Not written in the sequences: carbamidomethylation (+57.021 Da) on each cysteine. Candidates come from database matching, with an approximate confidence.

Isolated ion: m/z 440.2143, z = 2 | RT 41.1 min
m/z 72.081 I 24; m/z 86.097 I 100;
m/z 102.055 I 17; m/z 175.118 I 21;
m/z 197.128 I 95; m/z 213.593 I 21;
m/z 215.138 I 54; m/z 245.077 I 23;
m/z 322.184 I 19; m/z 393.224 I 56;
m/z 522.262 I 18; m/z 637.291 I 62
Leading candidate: EIDEAFR [firm]
Modifications: none; Molecular formula: C38H58N10O14; Cleavages seen: 5 of 6; Observed mass: 878.414 Da
Ions assigned:
m/z 72.081 I 24 <unknown>; m/z 86.097 I 100 <imm L/I>;
m/z 102.055 I 17 <a1>; m/z 175.118 I 21 <y1>;
m/z 197.128 I 95 <unknown>; m/z 213.593 I 21 <unknown>;
m/z 215.138 I 54 <a2>; m/z 245.077 I 23 <int DE>;
m/z 322.184 I 19 <y2>; m/z 393.224 I 56 <y3>;
m/z 522.262 I 18 <y4>; m/z 637.291 I 62 <y5>

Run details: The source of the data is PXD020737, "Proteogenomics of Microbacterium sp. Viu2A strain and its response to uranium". Sample species: Microbacterium sp. Conditions of this sample: strain: Viu2A. Enzyme: trypsin. The data come from Q Exactive HF.